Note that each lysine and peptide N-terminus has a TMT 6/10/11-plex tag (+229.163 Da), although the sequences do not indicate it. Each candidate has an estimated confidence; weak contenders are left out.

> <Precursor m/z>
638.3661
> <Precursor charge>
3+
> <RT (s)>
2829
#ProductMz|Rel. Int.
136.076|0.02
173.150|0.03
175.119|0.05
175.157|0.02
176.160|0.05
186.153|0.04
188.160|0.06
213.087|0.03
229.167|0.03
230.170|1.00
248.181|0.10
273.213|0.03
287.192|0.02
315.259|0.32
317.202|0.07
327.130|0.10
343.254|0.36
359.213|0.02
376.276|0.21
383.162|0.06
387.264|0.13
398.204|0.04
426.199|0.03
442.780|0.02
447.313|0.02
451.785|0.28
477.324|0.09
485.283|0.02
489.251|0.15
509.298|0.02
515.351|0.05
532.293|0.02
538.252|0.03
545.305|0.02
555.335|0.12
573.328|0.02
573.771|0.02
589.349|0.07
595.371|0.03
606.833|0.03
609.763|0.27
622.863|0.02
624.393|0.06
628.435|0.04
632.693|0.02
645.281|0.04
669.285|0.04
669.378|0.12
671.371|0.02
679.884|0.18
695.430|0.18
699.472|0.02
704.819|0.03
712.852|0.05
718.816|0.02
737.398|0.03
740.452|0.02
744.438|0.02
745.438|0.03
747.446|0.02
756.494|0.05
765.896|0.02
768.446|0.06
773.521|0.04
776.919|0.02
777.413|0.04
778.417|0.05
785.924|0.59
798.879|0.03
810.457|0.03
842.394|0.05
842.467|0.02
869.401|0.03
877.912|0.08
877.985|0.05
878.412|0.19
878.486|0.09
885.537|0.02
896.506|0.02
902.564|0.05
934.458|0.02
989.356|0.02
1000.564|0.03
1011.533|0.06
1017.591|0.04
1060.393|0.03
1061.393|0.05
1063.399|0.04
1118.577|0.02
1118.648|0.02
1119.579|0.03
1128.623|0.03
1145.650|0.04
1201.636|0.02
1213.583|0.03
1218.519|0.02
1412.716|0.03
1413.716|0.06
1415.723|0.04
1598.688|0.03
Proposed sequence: IPDNVQDEGALRK (near certain, 99%)
Modifications: only the fixed ones | Formula: C77[13C]8H143N21[15N]2O26 | Calculated mass: 1912.0784 Da | Precursor mass error: -1.0 ppm | Matched intensity: 59% | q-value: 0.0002 | Protein match: Protein ecdysoneless (ecd, Q9W032) | Position in protein: 26-38 | Taxon: Drosophila melanogaster | Observed mass: 1912.076 Da
Explained peaks:
| m/z | ion |
|---|---|
| 376.276 | y1 +K |
| 773.521 | y5 |
| 387.264 | y5^2 |
| 902.564 | y6 +E |
| 451.785 | y6^2 |
| 1017.591 | y7 +D |
| 509.298 | y7^2 |
| 1145.650 | y8 +Q |
| 573.328 | y8^2 |
| 622.863 | y9^2 +V |
| 679.884 | y10^2 +N |
| 737.398 | y11^2 +D |
| 785.924 | y12^2 +P |
| 343.254 | b1 +I |
| 555.335 | b3 +PD |
| 669.378 | b4 +N |
| 768.446 | b5 +V |
| 896.506 | b6 +Q |
| 1011.533 | b7 +D |
| 515.351 | y2-17 |
| 628.435 | y3-17 |
| 699.472 | y4-17 |
| 756.494 | y5-17 |
| 885.537 | y6-17 |
| 442.780 | y6-18^2 |
| 1000.564 | y7-17 |
| 1128.623 | y8-17 |
| 671.371 | y10-17^2 |
| 776.919 | y12-18^2 |
| 777.413 | y12-17^2 |
| 315.259 | a1 |
| 740.452 | a5 |
| 632.693 | precursor-17^3 |
| 213.087 | internal PD |
| 327.130 | internal PDN |
| 426.199 | internal PDNV |
| 669.285 | internal PDNVQD |
| 230.170 | tag ion |

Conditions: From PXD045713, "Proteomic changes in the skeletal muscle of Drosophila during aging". This one is from Drosophila melanogaster. The study asks how the skeletal muscle proteome of Drosophila changes with age, as part of work on the ubiquitin-conjugating enzyme UBE2D/eff in proteostasis. Thoraces from young (1-week) and old (8-week) male w1118 flies (5 biological replicates each) were TMT-labelled, pooled and fractionated, so every run holds all samples. Sample conditions: run type: fraction series; strain: w1118; material: thorax (skeletal muscle), male; mixed conditions: age 1 week and 8 weeks; fraction: 14. The protein sample was treated with trypsin for digestion. Instrument and fragmentation method: Orbitrap Fusion, HCD.